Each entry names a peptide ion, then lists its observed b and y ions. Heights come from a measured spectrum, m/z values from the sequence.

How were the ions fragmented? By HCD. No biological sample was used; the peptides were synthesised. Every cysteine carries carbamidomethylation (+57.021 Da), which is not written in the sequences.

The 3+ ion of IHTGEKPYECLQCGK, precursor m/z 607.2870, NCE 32
-----
m/z 251.15 intensité 100 <b_2>
m/z 785.36 intensité 70 <y_13^2>
m/z 1154.50 intensité 54 <y_9>
m/z 364.16 intensité 28 <y_3>
m/z 765.34 intensité 21 <y_6>
m/z 577.75 intensité 17 <y_9^2>
m/z 204.13 intensité 16 <y_2>
m/z 894.38 intensité 16 <y_7>
m/z 734.83 intensité 15 <y_12^2>
m/z 641.80 intensité 13 <y_10^2>
m/z 147.11 intensité 12 <y_1>
m/z 352.20 intensité 11 <b_3>
m/z 492.22 intensité 10 <y_4>
m/z 1057.44 intensité 10 <y_8>
m/z 605.31 intensité 9 <y_5>
m/z 538.26 intensité 3 <b_5>
m/z 666.36 intensité 3 <b_6>
m/z 853.88 intensité 3 <y_14^2>
m/z 383.17 intensité 2 <y_6^2>
m/z 409.22 intensité 2 <b_4>
m/z 528.26 intensité 2 <b_9^2>
m/z 664.82 intensité 2 <b_11^2>
m/z 706.32 intensité 2 <y_11^2>
m/z 1215.55 intensité 2 <b_10>
m/z 1282.59 intensité 2 <y_10>
-----

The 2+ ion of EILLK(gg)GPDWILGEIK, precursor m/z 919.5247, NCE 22
-----
m/z 1127.61 intensité 100 <y_10>
m/z 711.44 intensité 46 <b_5>
m/z 798.46 intensité 40 <y_13^2>
m/z 741.92 intensité 32 <y_12^2>
m/z 356.22 intensité 27 <b_3>
m/z 1369.75 intensité 25 <y_11>
m/z 469.30 intensité 20 <b_4>
m/z 1070.59 intensité 20 <y_9>
m/z 685.38 intensité 15 <y_11^2>
m/z 446.26 intensité 12 <y_4>
m/z 768.46 intensité 11 <b_6>
m/z 559.34 intensité 9 <y_5>
m/z 858.51 intensité 8 <y_7>
m/z 243.13 intensité 6 <b_2>
m/z 260.20 intensité 5 <y_2>
m/z 1279.70 intensité 5 <b_10>
m/z 1392.79 intensité 5 <b_11>
m/z 1482.83 intensité 5 <y_12>
m/z 147.11 intensité 4 <y_1>
m/z 672.43 intensité 4 <y_6>
m/z 789.93 intensité 3 <b_13^2>
m/z 980.54 intensité 3 <b_8>
-----

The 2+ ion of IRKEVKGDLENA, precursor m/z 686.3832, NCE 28
-----
m/z 584.84 intensité 100 <b_10^2>
m/z 641.86 intensité 72 <b_11^2>
m/z 754.49 intensité 23 <b_6>
m/z 520.32 intensité 22 <b_9^2>
m/z 926.54 intensité 18 <b_8>
m/z 204.10 intensité 17 <y_2>
m/z 626.40 intensité 15 <b_5>
m/z 1168.67 intensité 11 <b_10>
m/z 527.33 intensité 10 <b_4>
m/z 1039.63 intensité 10 <b_9>
m/z 845.44 intensité 8 <y_8>
m/z 333.14 intensité 7 <y_3>
m/z 746.37 intensité 7 <y_7>
m/z 270.19 intensité 6 <b_2>
m/z 446.22 intensité 6 <y_4>
m/z 618.27 intensité 6 <y_6>
m/z 463.77 intensité 5 <b_8^2>
m/z 1102.57 intensité 5 <y_10>
m/z 398.29 intensité 4 <b_3>
m/z 811.51 intensité 3 <b_7>
m/z 629.84 intensité 2 <y_11^2>
-----

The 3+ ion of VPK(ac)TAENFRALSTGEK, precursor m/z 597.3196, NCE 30
-----
m/z 712.36 intensité 100 <y_13^2>
m/z 797.42 intensité 88 <y_14^2>
m/z 845.94 intensité 71 <y_15^2>
m/z 661.84 intensité 29 <y_12^2>
m/z 147.11 intensité 18 <y_1>
m/z 367.23 intensité 18 <b_3>
m/z 197.13 intensité 6 <b_2>
m/z 561.80 intensité 6 <y_10^2>
m/z 626.32 intensité 6 <y_11^2>
m/z 822.42 intensité 6 <b_15^2>
-----